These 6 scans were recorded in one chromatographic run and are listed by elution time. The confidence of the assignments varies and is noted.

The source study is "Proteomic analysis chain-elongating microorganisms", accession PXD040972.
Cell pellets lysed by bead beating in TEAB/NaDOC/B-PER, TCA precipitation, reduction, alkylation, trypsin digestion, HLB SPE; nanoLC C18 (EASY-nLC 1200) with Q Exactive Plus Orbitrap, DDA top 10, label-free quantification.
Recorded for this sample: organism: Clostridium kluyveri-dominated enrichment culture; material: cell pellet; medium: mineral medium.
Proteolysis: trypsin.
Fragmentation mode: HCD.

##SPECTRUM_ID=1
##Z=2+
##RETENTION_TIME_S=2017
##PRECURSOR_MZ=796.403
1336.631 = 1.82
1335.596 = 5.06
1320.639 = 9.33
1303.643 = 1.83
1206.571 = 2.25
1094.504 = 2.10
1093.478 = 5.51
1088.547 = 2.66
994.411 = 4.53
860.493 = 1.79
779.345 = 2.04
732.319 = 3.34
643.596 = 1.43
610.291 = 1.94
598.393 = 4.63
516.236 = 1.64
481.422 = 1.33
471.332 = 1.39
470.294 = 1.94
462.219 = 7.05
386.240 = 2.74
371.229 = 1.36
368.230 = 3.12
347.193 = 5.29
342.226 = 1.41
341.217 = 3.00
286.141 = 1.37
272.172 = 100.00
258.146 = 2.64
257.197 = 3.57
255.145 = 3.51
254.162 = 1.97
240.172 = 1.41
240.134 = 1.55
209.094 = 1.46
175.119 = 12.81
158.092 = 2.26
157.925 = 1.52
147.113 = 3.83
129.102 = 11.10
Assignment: no confident match
Neutral mass: 1590.791 Da

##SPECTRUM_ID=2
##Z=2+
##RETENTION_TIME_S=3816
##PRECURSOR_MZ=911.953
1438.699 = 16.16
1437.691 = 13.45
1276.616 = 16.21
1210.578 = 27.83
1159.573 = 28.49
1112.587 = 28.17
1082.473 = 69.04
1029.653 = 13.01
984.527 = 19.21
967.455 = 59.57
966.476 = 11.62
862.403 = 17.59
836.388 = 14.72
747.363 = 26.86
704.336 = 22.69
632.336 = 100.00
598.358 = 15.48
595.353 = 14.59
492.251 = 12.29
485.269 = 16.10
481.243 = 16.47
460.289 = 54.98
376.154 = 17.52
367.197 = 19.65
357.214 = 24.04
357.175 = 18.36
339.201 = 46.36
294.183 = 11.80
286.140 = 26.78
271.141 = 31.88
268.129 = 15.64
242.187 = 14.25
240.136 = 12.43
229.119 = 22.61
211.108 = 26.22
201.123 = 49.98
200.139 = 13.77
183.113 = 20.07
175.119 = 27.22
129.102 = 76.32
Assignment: EVGVNLKDGYN[Deamidated]GDLTAR selected as M+1
Match confidence: 80%
Neutral mass: 1821.891 Da (M+1 peak)
Fragment ions: 175.119 y1, 460.289 y4, 632.336 y6, 747.363 y7, 967.455 y9, 1082.473 y10, 1210.578 y11, 1437.691 y13, 229.119 b2, 286.140 b3, 211.108 b2-H2O, 268.129 b3-H2O, 367.197 b4-H2O, 481.243 b5-H2O, 201.123 a2, 242.187 int LK, 271.141 int GVN, 357.214 int LKD, 1438.699 y13 13C

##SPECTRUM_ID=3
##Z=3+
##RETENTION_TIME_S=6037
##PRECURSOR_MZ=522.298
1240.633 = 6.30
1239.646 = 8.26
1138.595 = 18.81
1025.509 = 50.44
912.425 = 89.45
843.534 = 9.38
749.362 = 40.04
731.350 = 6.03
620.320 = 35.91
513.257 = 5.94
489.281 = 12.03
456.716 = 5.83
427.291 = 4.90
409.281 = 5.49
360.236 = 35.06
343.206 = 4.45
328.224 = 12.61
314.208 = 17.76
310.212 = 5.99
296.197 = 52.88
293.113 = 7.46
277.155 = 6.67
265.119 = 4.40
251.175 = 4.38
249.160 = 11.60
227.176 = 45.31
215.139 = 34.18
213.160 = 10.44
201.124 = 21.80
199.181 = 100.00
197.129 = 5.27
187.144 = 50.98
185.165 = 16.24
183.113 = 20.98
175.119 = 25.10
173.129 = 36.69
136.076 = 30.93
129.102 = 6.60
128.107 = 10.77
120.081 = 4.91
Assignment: ILVTLLYE[Methyl]M[Oxidation]QRR
Match confidence: 90%
Neutral mass: 1563.872 Da
Order not fixed by the main ion series: E8-R11
Fragment ions: 175.119 y1, 749.362 y5, 912.425 y6, 456.716 y6 2+, 1025.509 y7, 513.257 y7 2+, 1138.595 y8, 1239.646 y9, 620.320 y9 2+, 227.176 b2, 427.291 b4, 731.350 y5-H2O, 409.281 b4-H2O, 199.181 a2, 136.076 immonium Y

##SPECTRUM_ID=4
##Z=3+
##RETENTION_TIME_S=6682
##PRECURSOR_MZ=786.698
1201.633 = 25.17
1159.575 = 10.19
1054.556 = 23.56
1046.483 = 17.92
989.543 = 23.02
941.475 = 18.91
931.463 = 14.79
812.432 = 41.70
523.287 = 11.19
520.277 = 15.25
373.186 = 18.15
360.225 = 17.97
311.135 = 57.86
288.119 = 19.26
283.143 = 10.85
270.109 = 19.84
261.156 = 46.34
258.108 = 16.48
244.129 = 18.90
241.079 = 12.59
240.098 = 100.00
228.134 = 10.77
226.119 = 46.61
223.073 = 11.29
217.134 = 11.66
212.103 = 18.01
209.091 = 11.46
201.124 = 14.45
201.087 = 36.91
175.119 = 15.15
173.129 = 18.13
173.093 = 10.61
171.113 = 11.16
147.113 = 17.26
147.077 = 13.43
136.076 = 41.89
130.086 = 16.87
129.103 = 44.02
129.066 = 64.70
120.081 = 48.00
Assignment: EQAESLFDNYLDHAEAYVNK selected as M+2
Match confidence: 90%
Neutral mass: 2357.072 Da (M+2 peak)
Order not fixed by the main ion series: E1-Q2, A3-Y10, H13-A16
Fragment ions: 147.113 y1, 261.156 y2, 360.225 y3, 523.287 y4, 931.463 y8, 1046.483 y9, 1159.575 y10, 258.108 b2, 129.103 y1-H2O, 130.086 y1-NH3, 244.129 y2-NH3, 240.098 b2-H2O, 241.079 b2-NH3, 311.135 b3-H2O, 173.093 int AE-CO, 173.129 int SL-CO, 201.087 int AE, 201.124 int SL, 270.109 int AES-H2O, 288.119 int AES, 120.081 immonium F, 136.076 immonium Y

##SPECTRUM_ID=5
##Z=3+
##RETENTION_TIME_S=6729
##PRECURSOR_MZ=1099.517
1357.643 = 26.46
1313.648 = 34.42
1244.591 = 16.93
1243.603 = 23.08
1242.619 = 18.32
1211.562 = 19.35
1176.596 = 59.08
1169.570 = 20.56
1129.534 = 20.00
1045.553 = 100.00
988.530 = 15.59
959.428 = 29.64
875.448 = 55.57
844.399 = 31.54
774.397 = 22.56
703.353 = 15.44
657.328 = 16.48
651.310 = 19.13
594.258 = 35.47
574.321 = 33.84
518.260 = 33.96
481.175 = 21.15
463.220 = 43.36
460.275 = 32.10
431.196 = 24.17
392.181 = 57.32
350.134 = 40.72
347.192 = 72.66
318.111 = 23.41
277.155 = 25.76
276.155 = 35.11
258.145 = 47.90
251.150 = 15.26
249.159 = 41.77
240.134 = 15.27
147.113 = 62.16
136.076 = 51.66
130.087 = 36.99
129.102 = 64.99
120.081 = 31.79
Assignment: IYDAMLHDGLIDSFNNYHMGITAENIAEK selected as M+1
Match confidence: 40%
Other possibilities: IYDAMLHDGLIDSFNN[Deamidated]YHMGITAENIAEK (25%); IYDAMLHDGLIDSFN[Deamidated]NYHMGITAENIAEK (20%)
Neutral mass: 3295.529 Da (M+1 peak)
Fragment ions, assuming the first: 147.113 y1, 276.155 y2, 347.192 y3, 460.275 y4, 574.321 y5, 703.353 y6, 774.397 y7, 875.448 y8, 988.530 y9, 1045.553 y10, 1176.596 y11, 1313.648 y12, 657.328 y12 2+, 277.155 b2, 392.181 b3, 463.220 b4, 594.258 b5, 844.399 b7, 959.428 b8, 1129.534 b10, 1242.619 b11, 1357.643 b12, 129.102 y1-H2O, 130.087 y1-NH3, 258.145 y2-H2O, 249.159 a2, 251.150 int LH, 318.111 int DAM, 350.134 int YDA, 431.196 int DAML, 481.175 int YDAM, 120.081 immonium F, 136.076 immonium Y

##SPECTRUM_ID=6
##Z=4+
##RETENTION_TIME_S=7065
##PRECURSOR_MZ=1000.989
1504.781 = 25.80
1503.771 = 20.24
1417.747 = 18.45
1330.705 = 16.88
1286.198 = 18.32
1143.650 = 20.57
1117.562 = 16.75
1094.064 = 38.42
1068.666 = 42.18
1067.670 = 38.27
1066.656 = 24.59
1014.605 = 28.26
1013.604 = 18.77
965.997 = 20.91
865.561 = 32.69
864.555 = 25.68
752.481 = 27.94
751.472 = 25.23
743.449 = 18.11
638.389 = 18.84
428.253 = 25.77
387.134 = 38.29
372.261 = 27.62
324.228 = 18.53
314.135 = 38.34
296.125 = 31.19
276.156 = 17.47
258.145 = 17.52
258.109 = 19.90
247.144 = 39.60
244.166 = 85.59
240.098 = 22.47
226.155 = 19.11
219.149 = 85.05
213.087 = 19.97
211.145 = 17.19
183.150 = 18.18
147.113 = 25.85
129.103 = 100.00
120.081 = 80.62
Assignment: FVEQM[Oxidation]VSEFTENEVKPIAAEIDETERFPLETVEK selected as M+1
Match confidence: 40%
Other possibilities: FVEQM[Oxidation]VSEFTEN[Deamidated]EVKPIAAEIDETERFPLETVEK (15%)
Deamidation and a 13C precursor both add about 1 Da.
Neutral mass: 3999.927 Da (M+1 peak)
Fragment ions, assuming the first: 147.113 y1, 276.156 y2, 1094.064 y19 2+, 247.144 b2, 129.103 y1-H2O, 258.145 y2-H2O, 1330.705 y11-H2O, 219.149 a2, 120.081 immonium F